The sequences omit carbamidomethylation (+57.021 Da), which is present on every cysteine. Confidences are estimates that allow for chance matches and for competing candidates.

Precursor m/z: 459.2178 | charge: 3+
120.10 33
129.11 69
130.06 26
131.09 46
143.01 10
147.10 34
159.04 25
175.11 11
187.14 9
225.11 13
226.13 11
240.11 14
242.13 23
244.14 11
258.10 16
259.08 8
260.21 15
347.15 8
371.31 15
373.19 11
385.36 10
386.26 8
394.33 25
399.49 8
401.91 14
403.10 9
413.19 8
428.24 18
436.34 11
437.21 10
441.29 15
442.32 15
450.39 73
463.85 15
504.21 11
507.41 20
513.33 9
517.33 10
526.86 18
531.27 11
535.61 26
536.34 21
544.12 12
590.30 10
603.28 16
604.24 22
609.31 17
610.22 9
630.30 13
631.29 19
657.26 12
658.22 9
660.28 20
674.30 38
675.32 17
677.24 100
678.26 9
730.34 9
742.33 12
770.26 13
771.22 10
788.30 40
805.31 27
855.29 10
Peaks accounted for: {"120.10": "Imm-F", "131.09": "a2", "159.04": "b2", "175.11": "y1", "371.31": "y7 2+", "428.24": "y9 2+", "450.39": "b5", "463.85": "y10 2+", "507.41": "y11 2+", "517.33": "y5 or b12 2+", "604.24": "y6", "609.31": "y13 2+", "855.29": "y9"}
Candidate sequences:
#1 SAFGSAGGHSSSAPR | very high
Chemical formula: C56H86N20O21; Calculated monoisotopic mass: 1374.6276 Da; Share of listed intensity explained: 26%; Cleavages seen: 7 of 14; Observed mass: 1374.632 Da; Order taken from the database: S1-A2, F3-G4, S10-P14

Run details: The biological source of the sample is Exaiptasia diaphana. Host fraction separated from symbionts by centrifugation, freeze-dried; proteins from metabolite-extraction pellet by filter-aided prep (SDC, reduction, alkylation, trypsin), C18 desalting; nanoLC C18 gradient, Orbitrap Fusion Lumos DDA top-20 HCD, ion-trap MS2. Protein cleavage by trypsin. Fragmentation: HCD; instrument: Orbitrap Fusion Lumos. The fragment scans are low resolution (about ±0.5 m/z).